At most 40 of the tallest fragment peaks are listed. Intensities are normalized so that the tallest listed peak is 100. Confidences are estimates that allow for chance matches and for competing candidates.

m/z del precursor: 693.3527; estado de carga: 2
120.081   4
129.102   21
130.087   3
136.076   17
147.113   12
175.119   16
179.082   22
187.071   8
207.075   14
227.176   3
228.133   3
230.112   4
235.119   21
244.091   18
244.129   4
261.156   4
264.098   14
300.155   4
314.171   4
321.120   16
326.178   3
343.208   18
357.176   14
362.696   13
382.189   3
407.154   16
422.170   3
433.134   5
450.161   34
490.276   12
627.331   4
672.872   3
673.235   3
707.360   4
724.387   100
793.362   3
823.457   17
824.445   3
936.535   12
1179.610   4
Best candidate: (+43.01)-YGGELVPHFPAR
Est. probability: 99%
Modifications: carbamylation on the N-terminus | Formula: C64H92N18O17 | Precursor error: +1.5 ppm | Bond coverage: 10 of 11 | Source protein: Filamin-B (FLNB, O75369) | Location: 1208-1219 | Measured neutral mass: 1384.691 Da
Labelled peaks: 724.387 = y6, 450.161 = b4, 179.082 = a1, 235.119 = int PH, 343.208 = y3, 244.091 = int GGE, 136.076 = immonium Y, 823.457 = y7, 321.120 = b3, 175.119 = y1, 264.098 = b2, 207.075 = b1, 357.176 = int GGEL, 362.696 = y6++, 936.535 = y8, 490.276 = y4, 187.071 = int GE, 627.331 = y5, 120.081 = immonium F, 707.360 = y6-NH3, 1179.610 = y11, 300.155 = int GEL, 382.189 = int PHF, 326.178 = y3-NH3

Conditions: Taxonomy: Homo sapiens. Recorded for this sample: material: lung tissue; clinical group: lung squamous cell carcinoma tumor; method: label-free LC-MS/MS, Q Exactive, basic reversed-phase fractionation; fraction: bRPLC fraction 10. Proteins were subjected to digestion with trypsin. Acquired with HCD fragmentation.